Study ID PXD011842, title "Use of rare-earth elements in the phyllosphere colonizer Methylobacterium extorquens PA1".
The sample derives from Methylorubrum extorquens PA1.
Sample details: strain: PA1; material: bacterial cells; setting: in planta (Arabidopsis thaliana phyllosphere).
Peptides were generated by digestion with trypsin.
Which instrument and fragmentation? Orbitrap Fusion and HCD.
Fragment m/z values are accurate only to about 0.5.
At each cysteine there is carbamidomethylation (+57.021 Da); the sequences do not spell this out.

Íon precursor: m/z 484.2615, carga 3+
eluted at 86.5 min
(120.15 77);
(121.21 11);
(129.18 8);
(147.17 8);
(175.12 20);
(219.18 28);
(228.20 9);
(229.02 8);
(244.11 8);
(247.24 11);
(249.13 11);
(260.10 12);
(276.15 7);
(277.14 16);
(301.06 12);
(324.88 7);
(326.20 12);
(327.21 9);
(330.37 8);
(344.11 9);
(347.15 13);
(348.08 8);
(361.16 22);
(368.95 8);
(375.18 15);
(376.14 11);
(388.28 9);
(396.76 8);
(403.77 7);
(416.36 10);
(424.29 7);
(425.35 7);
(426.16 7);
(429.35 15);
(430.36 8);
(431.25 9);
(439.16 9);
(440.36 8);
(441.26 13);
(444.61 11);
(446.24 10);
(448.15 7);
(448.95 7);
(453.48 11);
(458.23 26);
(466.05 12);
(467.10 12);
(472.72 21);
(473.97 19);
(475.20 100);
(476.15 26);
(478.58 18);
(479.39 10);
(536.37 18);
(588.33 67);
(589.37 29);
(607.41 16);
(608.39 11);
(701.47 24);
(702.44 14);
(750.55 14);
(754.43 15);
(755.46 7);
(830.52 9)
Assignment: VFAGVFEIINGER - confident
Modified residues: none; Chemical formula: C67H103N17O19; Monoisotopic mass: 1449.7616 Da; Error: +0.7 ppm; Matched intensity: 51%; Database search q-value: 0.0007
Fragment annotation: 120.15 imm(F), 175.12 y1, 219.18 a2, 344.11 y3-NH3, 347.15 a4, 361.16 y3, 375.18 b4, 446.24 a5, 458.23 y4-NH3, 475.20 y4, 476.15 y4+i, 478.58 precursor-H2O³⁺, 588.33 y5, 589.37 y5+i, 701.47 y6, 702.44 y6+i, 830.52 y7